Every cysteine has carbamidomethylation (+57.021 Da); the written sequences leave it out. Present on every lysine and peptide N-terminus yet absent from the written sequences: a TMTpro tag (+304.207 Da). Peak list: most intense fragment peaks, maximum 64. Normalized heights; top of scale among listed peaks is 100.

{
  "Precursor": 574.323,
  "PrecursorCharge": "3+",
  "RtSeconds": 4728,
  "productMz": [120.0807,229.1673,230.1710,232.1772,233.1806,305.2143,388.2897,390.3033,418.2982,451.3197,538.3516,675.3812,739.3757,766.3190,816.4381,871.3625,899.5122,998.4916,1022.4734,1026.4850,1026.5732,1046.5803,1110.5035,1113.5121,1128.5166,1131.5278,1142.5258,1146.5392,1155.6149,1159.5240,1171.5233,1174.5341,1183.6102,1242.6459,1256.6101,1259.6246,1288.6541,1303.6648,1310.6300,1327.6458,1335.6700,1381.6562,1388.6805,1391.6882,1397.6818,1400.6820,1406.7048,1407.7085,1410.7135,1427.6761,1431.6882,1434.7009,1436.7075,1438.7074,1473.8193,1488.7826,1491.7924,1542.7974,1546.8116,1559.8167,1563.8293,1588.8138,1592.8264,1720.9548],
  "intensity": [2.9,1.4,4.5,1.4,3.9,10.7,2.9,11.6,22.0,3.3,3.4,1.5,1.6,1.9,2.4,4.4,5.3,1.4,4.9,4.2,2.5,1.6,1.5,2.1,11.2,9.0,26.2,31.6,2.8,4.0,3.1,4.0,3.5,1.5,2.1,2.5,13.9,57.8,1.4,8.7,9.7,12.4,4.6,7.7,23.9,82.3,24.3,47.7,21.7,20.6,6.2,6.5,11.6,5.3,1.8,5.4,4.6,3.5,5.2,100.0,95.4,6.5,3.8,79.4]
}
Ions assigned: {"y1": 451.3197, "y2": 538.3516, "y5": 899.5122, "y6": 1046.5803, "y8": 1303.6648, "b1": 418.2982, "b3": 675.3812, "b7": 1183.6102, "a1": 390.3033, "a7": 1155.6149, "parent": 1720.9548, "imm(F)": 120.0807, "tag ion": 305.2143}
Best match: IPCFPIESK + a sodium ion in place of a proton (+21.982 Da) (site open), 30%
Measured neutral mass: 1719.947 Da

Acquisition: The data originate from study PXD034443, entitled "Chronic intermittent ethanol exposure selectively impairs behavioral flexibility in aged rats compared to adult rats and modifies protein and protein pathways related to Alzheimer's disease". The sample originates from Rattus norvegicus. Sample details: material: hippocampus; time: aged (70 weeks old at start); tmt mix: ethanol gavage and water gavage rats; fraction: 13. Protease used: trypsin. The peptides were measured on Q Exactive HF.